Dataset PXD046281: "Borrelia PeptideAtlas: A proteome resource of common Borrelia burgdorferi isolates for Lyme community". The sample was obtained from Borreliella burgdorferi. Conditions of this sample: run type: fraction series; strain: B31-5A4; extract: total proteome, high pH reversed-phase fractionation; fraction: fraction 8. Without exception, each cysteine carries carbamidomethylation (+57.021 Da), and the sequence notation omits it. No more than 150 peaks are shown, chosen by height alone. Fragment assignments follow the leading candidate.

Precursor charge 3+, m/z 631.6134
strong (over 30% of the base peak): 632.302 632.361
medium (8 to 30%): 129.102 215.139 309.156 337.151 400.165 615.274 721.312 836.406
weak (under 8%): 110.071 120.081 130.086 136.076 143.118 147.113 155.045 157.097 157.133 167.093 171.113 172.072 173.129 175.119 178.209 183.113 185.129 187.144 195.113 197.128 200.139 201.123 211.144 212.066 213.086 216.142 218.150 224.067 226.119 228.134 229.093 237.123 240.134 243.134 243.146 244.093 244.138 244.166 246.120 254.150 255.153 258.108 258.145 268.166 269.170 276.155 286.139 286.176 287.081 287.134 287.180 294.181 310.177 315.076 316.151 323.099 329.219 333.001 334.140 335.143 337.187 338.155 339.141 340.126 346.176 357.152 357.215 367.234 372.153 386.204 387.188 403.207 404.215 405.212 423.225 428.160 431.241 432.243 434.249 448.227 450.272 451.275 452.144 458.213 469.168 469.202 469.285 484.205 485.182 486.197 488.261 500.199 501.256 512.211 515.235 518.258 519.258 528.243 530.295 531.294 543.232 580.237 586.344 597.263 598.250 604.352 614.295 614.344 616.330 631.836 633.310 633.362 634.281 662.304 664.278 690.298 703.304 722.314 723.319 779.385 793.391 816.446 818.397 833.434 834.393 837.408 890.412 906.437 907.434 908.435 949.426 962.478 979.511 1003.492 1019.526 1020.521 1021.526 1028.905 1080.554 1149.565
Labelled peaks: none made
Candidate sequences: none found